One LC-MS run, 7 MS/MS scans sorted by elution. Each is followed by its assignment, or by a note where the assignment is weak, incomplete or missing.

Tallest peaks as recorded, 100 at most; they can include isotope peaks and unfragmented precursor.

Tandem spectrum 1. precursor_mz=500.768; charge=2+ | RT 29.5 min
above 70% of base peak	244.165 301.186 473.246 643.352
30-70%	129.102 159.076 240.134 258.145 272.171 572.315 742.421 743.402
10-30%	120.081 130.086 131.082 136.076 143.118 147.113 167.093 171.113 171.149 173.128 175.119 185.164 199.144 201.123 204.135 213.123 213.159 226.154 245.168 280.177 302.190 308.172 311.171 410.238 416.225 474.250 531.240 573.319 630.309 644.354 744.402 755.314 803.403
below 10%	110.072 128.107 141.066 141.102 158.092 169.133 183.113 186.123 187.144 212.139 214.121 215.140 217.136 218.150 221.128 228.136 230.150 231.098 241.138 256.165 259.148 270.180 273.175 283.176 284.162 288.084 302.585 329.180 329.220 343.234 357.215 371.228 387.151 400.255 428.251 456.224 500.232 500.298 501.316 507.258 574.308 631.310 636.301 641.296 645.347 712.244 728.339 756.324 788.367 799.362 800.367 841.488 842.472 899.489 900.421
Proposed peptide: TGVLVD[Carbamidomethyl]DPK
Est. probability: 65%
Next best: TGVLVDD[Carbamidomethyl]PK 5%; something unlisted 30%
Fragment annotation (top candidate): 129.102 [y1-H2O+]; 130.086 [y1-NH3+]; 131.082 [a2+]; 141.066 [b2-H2O+]; 147.113 [y1+]; 159.076 [b2+]; 226.154 [y2-H2O+]; 230.150 [a3+]; 240.134 [b3-H2O+]; 241.138 [b3-H2O+ isotope]; 244.165 [y2+]; 245.168 [y2+ isotope]; 258.145 [b3+]; 259.148 [b3+ isotope]; 270.180 [GVL internal]; 343.234 [a4+]; 371.228 [b4+]; 387.151 [VD[Carbamidomethyl]D internal]; 500.232 [LVD[Carbamidomethyl]D internal]; 531.240 [y4+]; 630.309 [y5+]; 631.310 [y5+ isotope]; 899.489 [y8+]

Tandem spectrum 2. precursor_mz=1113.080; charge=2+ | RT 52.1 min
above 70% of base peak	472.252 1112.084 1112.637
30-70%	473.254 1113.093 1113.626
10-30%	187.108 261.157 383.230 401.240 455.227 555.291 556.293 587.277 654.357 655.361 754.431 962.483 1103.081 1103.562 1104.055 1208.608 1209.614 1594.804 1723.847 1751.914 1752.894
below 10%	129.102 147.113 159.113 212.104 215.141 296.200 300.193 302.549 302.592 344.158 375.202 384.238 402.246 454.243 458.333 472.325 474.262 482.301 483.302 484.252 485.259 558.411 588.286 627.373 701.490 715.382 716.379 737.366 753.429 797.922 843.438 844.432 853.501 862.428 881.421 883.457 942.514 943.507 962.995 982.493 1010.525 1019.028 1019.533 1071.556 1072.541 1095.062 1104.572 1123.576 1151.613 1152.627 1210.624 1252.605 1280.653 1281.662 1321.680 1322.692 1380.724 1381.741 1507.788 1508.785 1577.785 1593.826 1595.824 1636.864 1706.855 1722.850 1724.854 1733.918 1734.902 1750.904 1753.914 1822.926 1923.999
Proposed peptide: SVITVEGNTLHEVQKDPNGGK as its M+3 isotope
Est. probability: 85%
Next best: SVITVEGN[Deamidated]TLHEVQKDPNGGK as its M+2 isotope 10%
Mods: none | Calculated mass: 2221.1339 Da | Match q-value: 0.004 | Order not fixed by the main ion series: S1-V2, G7-T9
Fragment annotation (top candidate): 129.102 [y1-H2O+]; 147.113 [y1+]; 159.113 [a2+]; 187.108 [b2+]; 261.157 [y3+]; 300.193 [b3+]; 375.202 [y4+]; 383.230 [b4-H2O+]; 401.240 [b4+]; 402.246 [b4+ isotope]; 455.227 [y5-NH3+]; 472.252 [y5+]; 473.254 [y5+ isotope]; 474.262 [y5+ 2nd isotope]; 482.301 [b5-H2O+]; 483.302 [b5-H2O+ isotope]; 587.277 [y6+]; 715.382 [y7+]; 716.379 [y7+ isotope]; 843.438 [y8+]; 883.457 [b9-H2O+]; 942.514 [y9+]; 1071.556 [y10+]; 1103.081 [parent-NH3++]; 1151.613 [b11+]; 1208.608 [y11+]; 1209.614 [y11+ isotope]; 1210.624 [y11+ 2nd isotope]; 1280.653 [b12+]; 1281.662 [b12+ isotope]; 1321.680 [y12+]; 1322.692 [y12+ isotope]; 1507.788 [b14+]; 1508.785 [b14+ isotope]; 1593.826 [y15+]; 1722.850 [y16+]; 1723.847 [y16+ isotope]; 1724.854 [y16+ 2nd isotope]; 1750.904 [b16+]; 1751.914 [b16+ isotope]

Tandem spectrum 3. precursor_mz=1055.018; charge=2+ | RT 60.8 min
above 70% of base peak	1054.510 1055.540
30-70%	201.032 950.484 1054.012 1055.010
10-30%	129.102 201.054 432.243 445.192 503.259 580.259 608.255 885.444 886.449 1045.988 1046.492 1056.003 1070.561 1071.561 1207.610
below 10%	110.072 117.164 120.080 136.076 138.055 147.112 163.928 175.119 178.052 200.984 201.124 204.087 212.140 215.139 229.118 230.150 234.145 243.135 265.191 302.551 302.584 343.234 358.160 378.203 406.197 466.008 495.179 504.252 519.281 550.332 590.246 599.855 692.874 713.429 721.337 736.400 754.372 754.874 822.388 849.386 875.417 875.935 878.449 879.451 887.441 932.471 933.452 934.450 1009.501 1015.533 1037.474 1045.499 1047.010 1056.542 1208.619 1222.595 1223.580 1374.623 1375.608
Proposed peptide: IEDLENWHGKPLGDQAER as its M+2 isotope
Est. probability: 90%
Mods: none | Calculated mass: 2106.0130 Da | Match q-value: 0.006 | Order not fixed by the main ion series: I1-E2, L4-E5, N6-W7, G9-K10, P11-D14, Q15-E17
Fragment annotation: 110.072 [immonium H]; 175.119 [y1+]; 215.139 [a2+]; 243.135 [b2+]; 358.160 [b3+]; 503.259 [y4+]; 754.372 [y13++]; 754.874 [y13++ isotope]; 885.444 [y8+]; 886.449 [y8+ isotope]; 1037.474 [b8+]; 1045.499 [parent-NH3++]; 1054.012 [parent++]; 1054.510 [parent++ isotope]; 1055.010 [parent++ 2nd isotope]; 1070.561 [y10+]; 1071.561 [y10+ isotope]; 1207.610 [y11+]; 1208.619 [y11+ isotope]; 1222.595 [b10+]

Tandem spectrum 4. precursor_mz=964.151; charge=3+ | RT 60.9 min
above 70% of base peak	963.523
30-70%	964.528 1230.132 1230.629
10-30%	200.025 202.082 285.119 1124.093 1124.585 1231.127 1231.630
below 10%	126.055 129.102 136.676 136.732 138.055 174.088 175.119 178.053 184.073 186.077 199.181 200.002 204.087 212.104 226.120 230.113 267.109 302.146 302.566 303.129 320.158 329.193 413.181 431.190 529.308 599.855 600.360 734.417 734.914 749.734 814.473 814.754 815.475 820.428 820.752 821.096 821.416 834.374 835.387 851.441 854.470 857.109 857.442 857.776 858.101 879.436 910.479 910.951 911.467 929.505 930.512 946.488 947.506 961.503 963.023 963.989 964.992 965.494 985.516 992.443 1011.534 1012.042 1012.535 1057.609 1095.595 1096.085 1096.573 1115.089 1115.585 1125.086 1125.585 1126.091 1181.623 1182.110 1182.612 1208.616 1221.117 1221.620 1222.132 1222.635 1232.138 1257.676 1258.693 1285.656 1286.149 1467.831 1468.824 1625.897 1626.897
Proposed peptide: NSTQPDGPATTGHGTPIAEKDATLTVGPR as its M+1 isotope
Est. probability: 99%
Mods: none | Calculated mass: 2888.4264 Da | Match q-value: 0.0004 | Order not fixed by the main ion series: N1-S2, P8-A9, G12-H13, G14-T15, P16-I17, A18-E19, A22-L24, T25-V26, G27-P28
Fragment annotation: 174.088 [a2+]; 175.119 [y1+]; 184.073 [b2-H2O+]; 202.082 [b2+]; 212.104 [TQ-H2O internal]; 226.120 [QP internal]; 230.113 [TQ internal]; 285.119 [b3-H2O+]; 303.129 [b3+]; 329.193 [y3+]; 413.181 [b4-H2O+]; 431.190 [b4+]; 529.308 [y5+]; 734.417 [y14++]; 734.914 [y14++ isotope]; 814.473 [y8+]; 815.475 [y8+ isotope]; 910.479 [y18++]; 929.505 [y9+]; 930.512 [y9+ isotope]; 1011.534 [y20++]; 1012.042 [y20++ isotope]; 1012.535 [y20++ 2nd isotope]; 1057.609 [y10+]; 1095.595 [y22++]; 1115.089 [y23-H2O++]; 1115.585 [y23-NH3++]; 1124.093 [y23++]; 1124.585 [y23++ isotope]; 1125.086 [y23++ 2nd isotope]; 1125.585 [y23++ 3rd isotope]; 1181.623 [y24++]; 1221.117 [y25-H2O++]; 1221.620 [y25-H2O++ isotope]; 1222.132 [y25-H2O++ 2nd isotope]; 1222.635 [y25-H2O++ 3rd isotope]; 1230.132 [y25++]; 1230.629 [y25++ isotope]; 1231.127 [y25++ 2nd isotope]; 1231.630 [y25++ 3rd isotope]; 1257.676 [y12+]; 1285.656 [y26-NH3++]; 1286.149 [y26-NH3++ isotope]; 1467.831 [y14+]; 1468.824 [y14+ isotope]; 1625.897 [y16+]; 1626.897 [y16+ isotope]

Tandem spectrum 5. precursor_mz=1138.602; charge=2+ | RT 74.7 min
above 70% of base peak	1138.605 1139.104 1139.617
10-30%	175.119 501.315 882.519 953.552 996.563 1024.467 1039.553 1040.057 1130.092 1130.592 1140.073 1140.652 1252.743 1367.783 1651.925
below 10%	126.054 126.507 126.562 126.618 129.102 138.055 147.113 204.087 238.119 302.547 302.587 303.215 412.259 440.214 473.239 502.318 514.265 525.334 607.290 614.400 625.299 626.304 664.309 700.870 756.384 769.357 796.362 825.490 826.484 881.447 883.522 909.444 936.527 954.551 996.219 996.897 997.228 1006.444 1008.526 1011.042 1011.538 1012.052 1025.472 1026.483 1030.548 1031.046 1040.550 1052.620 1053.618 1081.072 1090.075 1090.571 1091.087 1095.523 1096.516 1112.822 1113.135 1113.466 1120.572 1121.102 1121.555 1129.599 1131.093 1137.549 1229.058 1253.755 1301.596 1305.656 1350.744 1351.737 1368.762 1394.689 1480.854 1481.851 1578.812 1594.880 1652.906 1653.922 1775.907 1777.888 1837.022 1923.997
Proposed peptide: PTGPSGQGNLDISVAGPNIPTKR
Est. probability: 99%
Mods: none | Calculated mass: 2275.1921 Da | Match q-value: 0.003 | Order not fixed by the main ion series: G6-Q7, I12-S13, P17-N18, P20-T21
Fragment annotation: 175.119 [y1+]; 238.119 [b3-H2O+]; 303.215 [y2+]; 440.214 [b5+]; 501.315 [y4+]; 502.318 [y4+ isotope]; 607.290 [b7-H2O+]; 614.400 [y5+]; 625.299 [b7+]; 626.304 [b7+ isotope]; 664.309 [b8-H2O+]; 796.362 [b9+]; 825.490 [y7+]; 881.447 [a10+]; 882.519 [y8+]; 883.522 [y8+ isotope]; 909.444 [b10+]; 936.527 [y9-NH3+]; 953.552 [y9+]; 954.551 [y9+ isotope]; 1006.444 [b11-H2O+]; 1011.042 [y20++]; 1011.538 [y20++ isotope]; 1024.467 [b11+]; 1025.472 [b11+ isotope]; 1026.483 [b11+ 2nd isotope]; 1030.548 [y21-H2O++]; 1031.046 [y21-H2O++ isotope]; 1039.553 [y21++]; 1040.057 [y21++ isotope]; 1040.550 [y21++ 2nd isotope]; 1052.620 [y10+]; 1053.618 [y10+ isotope]; 1081.072 [y22-H2O++]; 1090.075 [y22++]; 1090.571 [y22++ isotope]; 1129.599 [parent-H2O++]; 1130.092 [parent-NH3++]; 1130.592 [parent-NH3++ isotope]; 1131.093 [parent-NH3++ 2nd isotope]; 1138.605 [parent++]; 1139.104 [parent++ isotope]; 1252.743 [y12+]; 1253.755 [y12+ isotope]; 1305.656 [b14-H2O+]; 1350.744 [y13-NH3+]; 1351.737 [y13-NH3+ isotope]; 1367.783 [y13+]; 1394.689 [b15+]; 1480.854 [y14+]; 1481.851 [y14+ isotope]; 1594.880 [y15+]; 1651.925 [y16+]; 1775.907 [b19+]; 1837.022 [y18+]; 1923.997 [y19+]

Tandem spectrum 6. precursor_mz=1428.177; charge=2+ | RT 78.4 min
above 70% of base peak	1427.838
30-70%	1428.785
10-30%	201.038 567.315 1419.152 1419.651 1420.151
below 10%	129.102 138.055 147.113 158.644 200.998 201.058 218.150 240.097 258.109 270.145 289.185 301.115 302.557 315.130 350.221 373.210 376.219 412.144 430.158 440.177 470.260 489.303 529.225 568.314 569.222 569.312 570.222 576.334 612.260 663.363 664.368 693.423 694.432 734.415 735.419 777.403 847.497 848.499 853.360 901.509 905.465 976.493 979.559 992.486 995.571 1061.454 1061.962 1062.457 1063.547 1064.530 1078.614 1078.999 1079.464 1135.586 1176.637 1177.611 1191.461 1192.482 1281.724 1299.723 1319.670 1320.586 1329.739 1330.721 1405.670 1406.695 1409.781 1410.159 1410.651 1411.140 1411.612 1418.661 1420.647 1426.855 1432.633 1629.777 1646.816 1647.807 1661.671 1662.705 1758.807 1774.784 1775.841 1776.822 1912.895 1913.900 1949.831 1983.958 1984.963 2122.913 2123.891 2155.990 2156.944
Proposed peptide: QAEQELGDAHEQLNDLSAQNSSLSAAK as its M+1 isotope
Est. probability: 98%
Mods: none | Calculated mass: 2853.3377 Da | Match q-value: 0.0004 | Order not fixed by the main ion series: Q1-L6, G7-D8, Q12-L13, N14-D15
Fragment annotation: 129.102 [y1-H2O+]; 147.113 [y1+]; 218.150 [y2+]; 289.185 [y3+]; 376.219 [y4+]; 440.177 [b4-NH3+]; 489.303 [y5+]; 569.222 [b5-NH3+]; 570.222 [b5-NH3+ isotope]; 576.334 [y6+]; 663.363 [y7+]; 664.368 [y7+ isotope]; 777.403 [y8+]; 853.360 [b8-H2O+]; 905.465 [y9+]; 976.493 [y10+]; 992.486 [y19++]; 1061.454 [b10-H2O+]; 1062.457 [b10-NH3+]; 1063.547 [y11+]; 1079.464 [b10+]; 1176.637 [y12+]; 1405.670 [y14+]; 1418.661 [parent-H2O++]; 1419.152 [parent-NH3++]; 1419.651 [parent-NH3++ isotope]; 1420.151 [parent-NH3++ 2nd isotope]; 1420.647 [parent-NH3++ 3rd isotope]; 1432.633 [b13-NH3+]; 1629.777 [y16-NH3+]; 1646.816 [y16+]; 1647.807 [y16+ isotope]; 1661.671 [b15-NH3+]; 1774.784 [b16-NH3+]; 1775.841 [y17+]; 1912.895 [y18+]; 1913.900 [y18+ isotope]; 1983.958 [y19+]; 1984.963 [y19+ isotope]; 2155.990 [y21+]

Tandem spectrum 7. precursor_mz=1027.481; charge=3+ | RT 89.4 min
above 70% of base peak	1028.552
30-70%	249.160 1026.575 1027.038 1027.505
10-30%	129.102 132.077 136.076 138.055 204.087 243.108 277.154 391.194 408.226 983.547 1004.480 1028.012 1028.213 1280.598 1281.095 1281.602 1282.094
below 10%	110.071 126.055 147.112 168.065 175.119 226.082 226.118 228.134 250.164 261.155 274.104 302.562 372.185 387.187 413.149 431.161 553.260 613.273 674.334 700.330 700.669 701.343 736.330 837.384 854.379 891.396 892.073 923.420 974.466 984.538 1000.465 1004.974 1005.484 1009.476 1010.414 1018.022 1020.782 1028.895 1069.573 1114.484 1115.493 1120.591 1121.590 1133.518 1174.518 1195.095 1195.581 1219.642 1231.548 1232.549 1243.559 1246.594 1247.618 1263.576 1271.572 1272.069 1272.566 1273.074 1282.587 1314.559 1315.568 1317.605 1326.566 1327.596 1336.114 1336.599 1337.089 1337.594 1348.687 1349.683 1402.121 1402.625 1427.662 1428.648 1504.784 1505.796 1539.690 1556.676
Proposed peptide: YINQPSYYKDHIEIAENYHFYENK as its M+2 isotope
Est. probability: 99%
Mods: none | Calculated mass: 3077.4196 Da | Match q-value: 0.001 | Order not fixed by the main ion series: Y1-I2, P5-I12, Y21-E22
Fragment annotation: 110.071 [immonium H]; 129.102 [y1-H2O+]; 136.076 [immonium Y]; 147.112 [y1+]; 249.160 [a2+]; 250.164 [a2+ isotope]; 261.155 [y2+]; 277.154 [b2+]; 372.185 [y3-H2O+]; 391.194 [b3+]; 553.260 [y4+]; 613.273 [y9-H2O++]; 700.330 [y5+]; 837.384 [y6+]; 974.466 [b16-NH3++]; 1000.465 [y7+]; 1114.484 [y8+]; 1115.493 [y8+ isotope]; 1243.559 [y9+]; 1263.576 [b20++]; 1271.572 [y20-H2O++]; 1272.069 [y20-H2O++ isotope]; 1272.566 [y20-H2O++ 2nd isotope]; 1273.074 [y20-H2O++ 3rd isotope]; 1280.598 [y20++]; 1281.095 [y20++ isotope]; 1281.602 [y20++ 2nd isotope]; 1282.094 [y20++ 3rd isotope]; 1314.559 [y10+]; 1315.568 [y10+ isotope]; 1336.114 [b21-H2O++]; 1336.599 [b21-NH3++]; 1337.089 [b21-NH3++ isotope]; 1337.594 [b21-NH3++ 2nd isotope]; 1427.662 [y11+]; 1539.690 [y12-NH3+]; 1556.676 [y12+]

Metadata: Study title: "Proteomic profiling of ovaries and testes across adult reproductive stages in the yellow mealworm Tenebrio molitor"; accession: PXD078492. organism=Tenebrio molitor. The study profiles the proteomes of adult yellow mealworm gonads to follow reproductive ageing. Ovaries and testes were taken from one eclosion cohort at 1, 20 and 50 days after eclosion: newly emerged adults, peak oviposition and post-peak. Conditions of this sample: material: ovary; time: 1 days post-eclosion. The peptides result from digestion with trypsin. Fragment spectra were generated by HCD and measured on Q Exactive HF.